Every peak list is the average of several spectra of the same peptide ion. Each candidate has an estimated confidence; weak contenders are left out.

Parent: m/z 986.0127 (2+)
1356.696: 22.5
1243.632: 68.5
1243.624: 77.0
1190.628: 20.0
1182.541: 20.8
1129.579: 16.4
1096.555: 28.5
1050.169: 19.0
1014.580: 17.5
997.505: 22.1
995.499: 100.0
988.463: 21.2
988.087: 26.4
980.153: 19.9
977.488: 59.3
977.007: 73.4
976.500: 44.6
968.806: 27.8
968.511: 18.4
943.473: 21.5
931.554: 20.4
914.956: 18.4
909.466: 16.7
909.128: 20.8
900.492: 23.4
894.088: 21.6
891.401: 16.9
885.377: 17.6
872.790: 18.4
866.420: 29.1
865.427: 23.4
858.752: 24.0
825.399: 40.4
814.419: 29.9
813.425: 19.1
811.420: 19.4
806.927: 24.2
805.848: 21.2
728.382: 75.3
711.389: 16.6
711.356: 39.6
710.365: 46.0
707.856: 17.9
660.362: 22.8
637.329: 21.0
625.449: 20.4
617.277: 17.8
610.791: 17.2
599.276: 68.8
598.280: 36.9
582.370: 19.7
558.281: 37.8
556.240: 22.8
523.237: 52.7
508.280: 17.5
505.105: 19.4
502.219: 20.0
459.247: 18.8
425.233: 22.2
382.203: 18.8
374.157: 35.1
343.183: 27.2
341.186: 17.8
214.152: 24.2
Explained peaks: {"508.280": "y(4)", "637.329": "y(5)", "825.399": "y(7)", "995.499": "y(9)", "1096.555": "y(10)", "1243.632": "y(11)", "1356.696": "y(12)", "865.427": "y(17) 2+", "558.281": "b(6)", "728.382": "b(8)", "976.500": "b(10)", "382.203": "b(4)-H2O", "598.280": "b(7)-NH3", "710.365": "b(8)-H2O", "711.356": "b(8)-NH3", "1129.579": "b(12)-NH3", "214.152": "a(2)", "977.007": "prec-H2O 2+", "977.488": "prec-NH3 2+"}
Assignment: QLTGSAGIFTGLSTEFVSR - 0.99
Mods: none
Monoisotopic mass: 1970.0109 Da
Intensity explained: 42%
Cleavages seen: 9 of 18

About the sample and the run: Source species: Zea mays. Fragmentation | CID.